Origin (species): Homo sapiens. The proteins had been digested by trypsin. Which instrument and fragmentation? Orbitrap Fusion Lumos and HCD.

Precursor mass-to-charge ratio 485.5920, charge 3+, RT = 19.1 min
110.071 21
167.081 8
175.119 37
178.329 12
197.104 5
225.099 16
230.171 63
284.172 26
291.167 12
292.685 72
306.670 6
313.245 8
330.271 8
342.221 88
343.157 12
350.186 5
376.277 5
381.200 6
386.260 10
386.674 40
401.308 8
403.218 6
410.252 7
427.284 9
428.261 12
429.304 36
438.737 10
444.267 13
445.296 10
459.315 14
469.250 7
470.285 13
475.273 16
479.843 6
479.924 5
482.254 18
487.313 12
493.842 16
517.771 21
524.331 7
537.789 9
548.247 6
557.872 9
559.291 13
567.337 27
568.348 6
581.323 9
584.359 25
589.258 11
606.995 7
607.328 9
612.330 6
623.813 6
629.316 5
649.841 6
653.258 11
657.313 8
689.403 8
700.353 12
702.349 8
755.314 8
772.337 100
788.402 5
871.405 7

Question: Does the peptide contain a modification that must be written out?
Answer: No reportable modification.

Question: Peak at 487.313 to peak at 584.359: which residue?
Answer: Gap: 97.046 | Match: proline (P) | Residue mass: 97.053

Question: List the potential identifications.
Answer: SHRFEDVPGVRR (near certain)

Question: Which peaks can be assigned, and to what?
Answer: 110.07 = imm. H | 175.12 = y1 | 197.10 = a2 | 225.10 = b2 | 284.17 = y5-NH3^2+ | 292.69 = y5^2+ | 342.22 = y6^2+ | 381.20 = b3 | 386.67 = b6^2+ | 410.25 = PGVR internal | 470.29 = y4-NH3 | 487.31 = y4 | 537.79 = y9^2+ | 548.25 = RFED internal | 567.34 = y5-NH3 | 584.36 = y5 | 607.33 = y10-NH3^2+ | 629.32 = a5 | 657.31 = b5 | 755.31 = b6-NH3 | 772.34 = b6 | 871.41 = b7

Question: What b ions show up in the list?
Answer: b2, b3, b5, b6 and b7.

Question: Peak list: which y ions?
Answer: y1, y4, y5, y6 and y9.

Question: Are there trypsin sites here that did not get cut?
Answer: 2 altogether: after R3 and R11.